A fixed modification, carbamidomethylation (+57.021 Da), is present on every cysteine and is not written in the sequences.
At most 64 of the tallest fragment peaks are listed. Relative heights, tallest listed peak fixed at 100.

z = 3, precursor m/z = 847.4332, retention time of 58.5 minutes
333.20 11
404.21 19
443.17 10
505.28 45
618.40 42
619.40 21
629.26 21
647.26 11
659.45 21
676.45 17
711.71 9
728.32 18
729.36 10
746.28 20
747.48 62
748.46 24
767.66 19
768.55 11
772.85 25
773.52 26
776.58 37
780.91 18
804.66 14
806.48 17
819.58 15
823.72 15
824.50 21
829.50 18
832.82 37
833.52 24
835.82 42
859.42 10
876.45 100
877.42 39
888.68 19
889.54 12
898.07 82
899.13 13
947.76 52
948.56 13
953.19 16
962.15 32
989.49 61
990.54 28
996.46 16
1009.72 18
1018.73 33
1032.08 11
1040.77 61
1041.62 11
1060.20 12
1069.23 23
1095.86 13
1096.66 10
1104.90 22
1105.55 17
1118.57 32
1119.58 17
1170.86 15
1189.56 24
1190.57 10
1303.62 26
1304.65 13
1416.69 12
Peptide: EAMEWVIHKLNAEIEELTASAR [near certain]
Precursor mass error: +1.5 ppm
Matched intensity: 75%
Backbone bonds with an ion: 19 of 21
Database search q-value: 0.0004
Neutral mass: 2539.278 Da
Order not shown by the fragments: S20-R22
Fragment ions: 333.20 (y3), 404.21 (y4), 443.17 (b4-H2O), 505.28 (y5), 618.40 (y6), 629.26 (b5-H2O), 647.26 (b5), 676.45 (b11++), 728.32 (b6-H2O), 746.28 (b6), 747.48 (y7), 748.46 (y7 iso1), 772.85 (y14++), 776.58 (b13++), 780.91 (y20+++), 804.66 (y21+++), 832.82 (b14++), 859.42 (b7), 876.45 (y8), 877.42 (y8 iso1), 898.07 (y16++), 947.76 (y17++), 953.19 (b16-H2O++), 962.15 (b16++), 989.49 (y9), 990.54 (y9 iso1), 996.46 (b8), 1009.72 (b17-H2O++), 1018.73 (b17++), 1040.77 (y18++), 1060.20 (b18-H2O++), 1069.23 (b18++), 1105.55 (y19++), 1118.57 (y10), 1119.58 (y10 iso1), 1170.86 (y20++), 1189.56 (y11), 1190.57 (y11 iso1), 1303.62 (y12), 1304.65 (y12 iso1), 1416.69 (y13)

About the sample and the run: Conditions of this sample: run type: standard; material: synthetic tryptic peptide pool. The instrument was Orbitrap Fusion ETD, and the fragmentation method was CID. Fragment m/z values are accurate only to about 0.5. The peptides are synthetic standards.